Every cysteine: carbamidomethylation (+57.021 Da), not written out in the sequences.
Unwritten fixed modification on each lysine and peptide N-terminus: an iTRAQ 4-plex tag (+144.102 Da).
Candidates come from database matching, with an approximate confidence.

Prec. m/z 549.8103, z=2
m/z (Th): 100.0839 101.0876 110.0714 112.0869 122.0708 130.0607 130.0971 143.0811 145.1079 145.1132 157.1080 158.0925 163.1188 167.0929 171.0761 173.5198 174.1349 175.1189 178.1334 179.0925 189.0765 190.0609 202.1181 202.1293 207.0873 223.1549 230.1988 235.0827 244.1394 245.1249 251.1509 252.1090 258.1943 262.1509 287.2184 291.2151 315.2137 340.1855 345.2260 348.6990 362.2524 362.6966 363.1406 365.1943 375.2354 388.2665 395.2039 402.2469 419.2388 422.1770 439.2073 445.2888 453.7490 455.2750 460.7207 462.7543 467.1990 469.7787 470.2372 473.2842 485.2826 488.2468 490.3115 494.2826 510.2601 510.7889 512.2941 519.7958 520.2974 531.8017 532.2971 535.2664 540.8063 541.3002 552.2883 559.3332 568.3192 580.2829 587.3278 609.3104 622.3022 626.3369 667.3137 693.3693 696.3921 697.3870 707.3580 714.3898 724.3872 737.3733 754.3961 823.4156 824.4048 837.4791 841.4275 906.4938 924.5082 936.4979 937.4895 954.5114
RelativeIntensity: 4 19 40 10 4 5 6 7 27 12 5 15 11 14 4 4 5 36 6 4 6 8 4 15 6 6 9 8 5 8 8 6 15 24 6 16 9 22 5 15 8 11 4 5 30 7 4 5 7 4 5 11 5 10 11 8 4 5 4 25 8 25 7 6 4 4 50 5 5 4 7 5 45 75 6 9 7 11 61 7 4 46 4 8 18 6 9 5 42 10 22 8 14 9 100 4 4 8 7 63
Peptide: LSQNHISR
Certainty: 99%
PTMs: only the fixed ones | Precursor mass error: -0.3 ppm | Explained intensity: 64% | Bond coverage: 7 of 7 | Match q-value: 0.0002 | Protein: Prolargin (PRELP, P51888) | Residues: 178-185 | Organism: Homo sapiens | Precursor neutral mass: 1097.606 Da | Residues whose order the peaks leave open: none
Fragment ions: y7 = 841.4275 | precursor-NH3²⁺ = 541.3002 | b4 = 587.3278 | y4 = 512.2941 | y5 = 626.3369 | precursor-H2O²⁺ = 540.8063 | b5 = 724.3872 | imm. H = 110.0714 | y1 = 175.1189 | y3 = 375.2354 | tag ion = 145.1079 | b3 = 473.2842 | y2 = 262.1509 | y6 = 754.3961 | a5 = 696.3921 | y1-NH3 = 158.0925 | b1 = 258.1943 | y7-NH3 = 824.4048 | b5²⁺ = 362.6966 | a3 = 445.2888 | imm. R-NH3 = 112.0869 | y6-NH3 = 737.3733 | b3-H2O = 455.2750 | a4 = 559.3332 | a1 = 230.1988 | b5-NH3 = 707.3580 | b7²⁺ = 462.7543 | y2-NH3 = 245.1249 | y7-H2O = 823.4156 | internal-HI = 251.1509 | b6²⁺ = 419.2388 | y5-NH3 = 609.3104 | internal-NH = 252.1090 | y4-H2O = 494.2826 | internal-HI-CO = 223.1549 | b7-H2O²⁺ = 453.7490 | y2-H2O = 244.1394 | y1-H2O = 157.1080 | internal-NHI = 365.1943 | b2 = 345.2260 | b7 = 924.5082 | internal-SQNH = 467.1990 | b7-H2O = 906.4938

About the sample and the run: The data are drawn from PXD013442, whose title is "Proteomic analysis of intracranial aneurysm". Sample: Homo sapiens. Experimental condition: material: brain vessel tissue; groups in itraq mix: control and three intracranial aneurysm subgroups (pooled). Enzyme used for proteolysis: trypsin. The mass spectrometer used was LTQ Orbitrap, with HCD as the fragmentation method.